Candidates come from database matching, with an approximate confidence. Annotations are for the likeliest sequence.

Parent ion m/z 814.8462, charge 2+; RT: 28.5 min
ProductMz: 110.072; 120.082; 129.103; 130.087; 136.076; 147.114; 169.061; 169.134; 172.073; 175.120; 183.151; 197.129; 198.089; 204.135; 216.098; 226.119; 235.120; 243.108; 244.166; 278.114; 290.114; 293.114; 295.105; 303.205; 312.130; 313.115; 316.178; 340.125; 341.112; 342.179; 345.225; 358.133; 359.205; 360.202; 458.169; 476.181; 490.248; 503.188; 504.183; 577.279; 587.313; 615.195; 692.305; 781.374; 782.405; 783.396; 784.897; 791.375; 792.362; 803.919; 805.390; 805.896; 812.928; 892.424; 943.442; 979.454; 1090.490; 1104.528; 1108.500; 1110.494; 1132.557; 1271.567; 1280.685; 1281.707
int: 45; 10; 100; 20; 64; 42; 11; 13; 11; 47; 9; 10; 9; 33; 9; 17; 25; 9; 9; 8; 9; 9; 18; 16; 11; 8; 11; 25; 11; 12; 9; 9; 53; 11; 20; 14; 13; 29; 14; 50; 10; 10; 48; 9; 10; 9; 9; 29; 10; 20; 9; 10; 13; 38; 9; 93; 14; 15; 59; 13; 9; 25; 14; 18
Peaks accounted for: 175.12: y1, 359.21: y3, 490.25: y4, 577.28: y5, 692.31: y6, 791.38: y7, 892.42: y8, 979.45: y9, 1108.50: y10, 1271.57: y11, 358.13: b4, 342.18: y3-NH3, 1090.49: y10-H2O, 169.06: b2-H2O, 340.13: b4-H2O, 341.11: b4-NH3, 503.19: b5-H2O, 216.10: a3, 172.07: int(GN), 278.11: int(NY), 293.11: int(YE), 136.08: Y immonium
Best hit: EGGNYESTVDSMPSR
Estimated probability: 0.75
Close rivals: EGGNYETSVDSMPSR - 0.20
Precursor neutral mass: 1627.678 Da

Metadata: Cleaved with trypsin. Fragmentation: HCD.